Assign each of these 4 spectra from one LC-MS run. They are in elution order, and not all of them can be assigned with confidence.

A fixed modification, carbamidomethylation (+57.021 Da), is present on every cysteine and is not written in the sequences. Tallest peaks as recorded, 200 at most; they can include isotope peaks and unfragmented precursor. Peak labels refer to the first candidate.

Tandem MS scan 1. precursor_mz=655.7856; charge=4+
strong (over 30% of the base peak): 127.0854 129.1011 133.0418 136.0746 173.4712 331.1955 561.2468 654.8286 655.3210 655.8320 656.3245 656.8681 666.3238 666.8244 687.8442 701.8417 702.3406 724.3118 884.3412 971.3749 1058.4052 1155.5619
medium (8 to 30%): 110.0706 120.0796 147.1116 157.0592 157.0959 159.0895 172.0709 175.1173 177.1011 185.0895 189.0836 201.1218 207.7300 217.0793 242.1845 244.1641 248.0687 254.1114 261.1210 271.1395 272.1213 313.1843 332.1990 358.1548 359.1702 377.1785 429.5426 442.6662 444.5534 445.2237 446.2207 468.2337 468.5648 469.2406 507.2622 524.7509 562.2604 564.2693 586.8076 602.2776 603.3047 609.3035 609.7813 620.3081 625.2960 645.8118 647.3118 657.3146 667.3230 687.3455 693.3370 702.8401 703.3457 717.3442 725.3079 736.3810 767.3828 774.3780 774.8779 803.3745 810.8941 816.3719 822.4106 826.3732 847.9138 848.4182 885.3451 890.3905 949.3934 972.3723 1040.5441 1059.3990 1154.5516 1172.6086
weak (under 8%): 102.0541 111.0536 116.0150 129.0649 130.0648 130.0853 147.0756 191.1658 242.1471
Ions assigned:
mz,ion
102.0541,immonium E
110.0706,immonium H
129.1011,y1-H2O
130.0853,y1-NH3
133.0418,immonium C(cam)
136.0746,immonium Y
147.1116,y1
157.0959,y3-H2O²⁺
159.0895,immonium W
185.0895,internal PS
242.1845,b2
248.0687,internal CS
272.1213,y5-H2O²⁺
313.1843,y3-H2O
331.1955,y3
332.1990,y3 iso1
444.5534,b11³⁺
446.2207,y4
468.2337,b12³⁺
468.5648,b12³⁺ iso1
507.2622,b9-H2O²⁺
561.2468,y5
609.3035,b10²⁺
666.3238,b11²⁺
666.8244,b11²⁺ iso1
667.3230,b11²⁺ iso2
693.3370,b12-NH3²⁺
701.8417,b12²⁺
702.3406,b12²⁺ iso1
702.8401,b12²⁺ iso2
703.3457,b12²⁺ iso3
724.3118,y6
816.3719,b14-H2O²⁺
884.3412,y7
885.3451,y7 iso1
971.3749,y8
972.3723,y8 iso1
1058.4052,y9
1059.3990,y9 iso1
Best hit: LKDELHHTGWNACSSCYDDPSK (confidence 99%)
Intensity explained: 45%
Residues whose order the peaks leave open: L1-K2, D3-W10, P20-S21

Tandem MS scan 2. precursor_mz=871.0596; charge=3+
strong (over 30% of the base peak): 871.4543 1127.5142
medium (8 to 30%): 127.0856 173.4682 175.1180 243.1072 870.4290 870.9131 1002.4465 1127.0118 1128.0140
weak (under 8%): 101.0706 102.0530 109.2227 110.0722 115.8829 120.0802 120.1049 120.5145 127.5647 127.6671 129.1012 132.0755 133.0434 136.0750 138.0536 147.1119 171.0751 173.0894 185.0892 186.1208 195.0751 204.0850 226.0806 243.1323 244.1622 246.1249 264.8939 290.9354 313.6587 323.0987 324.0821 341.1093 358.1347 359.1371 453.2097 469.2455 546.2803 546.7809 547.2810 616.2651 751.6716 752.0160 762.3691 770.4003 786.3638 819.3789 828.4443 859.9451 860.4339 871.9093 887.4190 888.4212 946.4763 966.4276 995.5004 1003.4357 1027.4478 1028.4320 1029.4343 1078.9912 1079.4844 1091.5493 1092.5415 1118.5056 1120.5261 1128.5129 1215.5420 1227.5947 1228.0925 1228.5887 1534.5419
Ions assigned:
mz,ion
101.0706,immonium Q
102.0530,immonium E
136.0750,immonium Y
175.1180,y1
226.0806,b2-NH3
243.1072,b2
341.1093,b3-NH3
358.1347,b3
359.1371,b3 iso1
453.2097,y3
616.2651,y4
751.6716,y19³⁺
786.3638,y6
887.4190,y7
888.4212,y7 iso1
1002.4465,y8
1118.5056,y19-NH3²⁺
1127.0118,y19²⁺
1127.5142,y19²⁺ iso1
1128.0140,y19²⁺ iso2
1128.5129,y19²⁺ iso3
1215.5420,y10
Best hit: NQDPPQEEKAEENVDTGLYYDR picked at isotope +1 (confidence 90%)
Intensity explained: 32%
Residues whose order the peaks leave open: N1-Q2, P4-E12, N13-V14, G17-L18, Y20-D21

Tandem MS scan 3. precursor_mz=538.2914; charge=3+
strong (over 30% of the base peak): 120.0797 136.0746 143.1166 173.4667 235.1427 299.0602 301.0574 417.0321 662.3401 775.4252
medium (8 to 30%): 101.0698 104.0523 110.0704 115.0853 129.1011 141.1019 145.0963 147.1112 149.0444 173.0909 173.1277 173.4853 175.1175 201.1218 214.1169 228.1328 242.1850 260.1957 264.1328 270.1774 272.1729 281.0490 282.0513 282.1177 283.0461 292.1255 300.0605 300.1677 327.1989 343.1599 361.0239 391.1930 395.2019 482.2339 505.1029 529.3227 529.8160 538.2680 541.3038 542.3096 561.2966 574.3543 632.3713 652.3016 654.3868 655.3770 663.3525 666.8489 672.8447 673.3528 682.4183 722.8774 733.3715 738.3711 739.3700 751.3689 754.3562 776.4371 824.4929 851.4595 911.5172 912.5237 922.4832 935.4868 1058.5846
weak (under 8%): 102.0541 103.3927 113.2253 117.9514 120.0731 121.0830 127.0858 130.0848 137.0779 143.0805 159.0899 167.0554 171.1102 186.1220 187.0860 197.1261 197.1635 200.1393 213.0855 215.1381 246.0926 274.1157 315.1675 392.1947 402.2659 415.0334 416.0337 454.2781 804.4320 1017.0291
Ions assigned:
mz,ion
101.0698,immonium Q
110.0704,immonium H
120.0797,immonium F
121.0830,immonium F iso1
129.1011,y1-H2O
130.0848,y1-NH3
136.0746,immonium Y
137.0779,immonium Y iso1
147.1112,y1
235.1427,a2
242.1850,y2-H2O
260.1957,y2
274.1157,internal FSG-H2O
282.1177,internal SGH
292.1255,internal FSG
391.1930,b3
392.1947,b3 iso1
395.2019,internal LSGH
454.2781,y4
541.3038,y5
542.3096,y5 iso1
654.3868,y6
666.8489,y12-NH3²⁺
733.3715,b13²⁺
824.4929,y8
911.5172,y9
912.5237,y9 iso1
1058.5846,y10
Best hit: YVQYFSGLLSGHIK picked at isotope +1 (confidence 98%)
Intensity explained: 31%
Residues whose order the peaks leave open: Y1-Q3, G7-L8, G11-H12

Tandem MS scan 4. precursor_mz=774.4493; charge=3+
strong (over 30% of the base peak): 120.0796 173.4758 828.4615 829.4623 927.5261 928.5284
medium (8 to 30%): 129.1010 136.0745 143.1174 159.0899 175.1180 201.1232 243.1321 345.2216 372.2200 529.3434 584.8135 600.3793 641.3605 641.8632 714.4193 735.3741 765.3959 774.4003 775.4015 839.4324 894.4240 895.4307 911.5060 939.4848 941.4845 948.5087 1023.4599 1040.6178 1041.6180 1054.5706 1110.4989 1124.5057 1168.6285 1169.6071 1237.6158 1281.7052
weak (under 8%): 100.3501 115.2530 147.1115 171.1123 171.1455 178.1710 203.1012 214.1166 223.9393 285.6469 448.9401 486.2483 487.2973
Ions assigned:
mz,ion
175.1180,y1
345.2216,y3
372.2200,b4
529.3434,y5
584.8135,b12²⁺
600.3793,y6
641.3605,b13²⁺
641.8632,b13²⁺ iso1
714.4193,y7
828.4615,y8
829.4623,y8 iso1
927.5261,y9
928.5284,y9 iso1
941.4845,b10
1040.6178,y10
1041.6180,y10 iso1
1054.5706,b11
1168.6285,b12
1281.7052,b13
Best hit: KVGSLLGNN(+0.98)GLNLLVNNAAIVAR (confidence 80%); KVGSLLGN(+0.98)NGLNLLVNNAAIVAR (confidence 15%)

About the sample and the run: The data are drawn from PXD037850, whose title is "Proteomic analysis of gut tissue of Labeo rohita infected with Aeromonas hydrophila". The origin of the sample is Labeo rohita. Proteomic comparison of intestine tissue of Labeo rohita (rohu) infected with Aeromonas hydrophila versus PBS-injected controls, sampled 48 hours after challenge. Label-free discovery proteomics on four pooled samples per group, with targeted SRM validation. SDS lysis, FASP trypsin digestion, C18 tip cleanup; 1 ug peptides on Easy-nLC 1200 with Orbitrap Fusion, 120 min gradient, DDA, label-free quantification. Conditions of this sample: material: intestine tissue; treatment: vehicle (PBS injection); time: 48 hours post infection. Peptides were generated by digestion with trypsin. The peptide ions were fragmented by HCD; the mass spectrometer was Orbitrap Fusion.